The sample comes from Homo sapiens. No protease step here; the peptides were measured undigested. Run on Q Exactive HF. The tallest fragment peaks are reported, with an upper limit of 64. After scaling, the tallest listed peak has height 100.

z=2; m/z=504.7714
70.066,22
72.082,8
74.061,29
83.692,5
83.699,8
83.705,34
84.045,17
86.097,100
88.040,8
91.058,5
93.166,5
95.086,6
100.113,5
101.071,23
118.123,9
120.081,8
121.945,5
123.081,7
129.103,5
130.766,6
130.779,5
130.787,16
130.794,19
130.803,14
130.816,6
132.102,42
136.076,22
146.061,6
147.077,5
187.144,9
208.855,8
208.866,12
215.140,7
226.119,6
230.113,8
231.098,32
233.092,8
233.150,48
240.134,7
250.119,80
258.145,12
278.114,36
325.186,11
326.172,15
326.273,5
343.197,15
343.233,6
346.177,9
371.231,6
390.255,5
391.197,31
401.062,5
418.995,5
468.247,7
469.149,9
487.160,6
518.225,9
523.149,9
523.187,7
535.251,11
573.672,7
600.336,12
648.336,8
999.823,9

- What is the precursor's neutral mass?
  The calculation (m/z − 1.00728) × 2 returns 1007.528 Da.

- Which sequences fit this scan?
  NYISGIQTI, 99%

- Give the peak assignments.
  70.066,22 ?
72.082,8 ?
74.061,29 T immonium
83.692,5 ?
83.699,8 ?
83.705,34 ?
84.045,17 Q-NH3 immonium
86.097,100 L/I immonium
88.040,8 ?
91.058,5 ?
93.166,5 ?
95.086,6 ?
100.113,5 ?
101.071,23 Q immonium
118.123,9 ?
120.081,8 ?
121.945,5 ?
123.081,7 ?
129.103,5 ?
130.766,6 ?
130.779,5 ?
130.787,16 ?
130.794,19 ?
130.803,14 ?
130.816,6 ?
132.102,42 y1
136.076,22 Y immonium
146.061,6 ?
147.077,5 ?
187.144,9 ?
208.855,8 ?
208.866,12 ?
215.140,7 y2-H2O
226.119,6 ?
230.113,8 int QT
231.098,32 ?
233.092,8 ?
233.150,48 y2
240.134,7 int ISG-H2O
250.119,80 a2
258.145,12 int ISG
278.114,36 b2
325.186,11 ?
326.172,15 ?
326.273,5 ?
343.197,15 y3-H2O
343.233,6 ?
346.177,9 ?
371.231,6 int ISGI
390.255,5 ?
391.197,31 b3
401.062,5 ?
418.995,5 ?
468.247,7 ?
469.149,9 ?
487.160,6 ?
518.225,9 b5-NH3
523.149,9 ?
523.187,7 ?
535.251,11 b5
573.672,7 ?
600.336,12 y6-H2O
648.336,8 b6
999.823,9 ?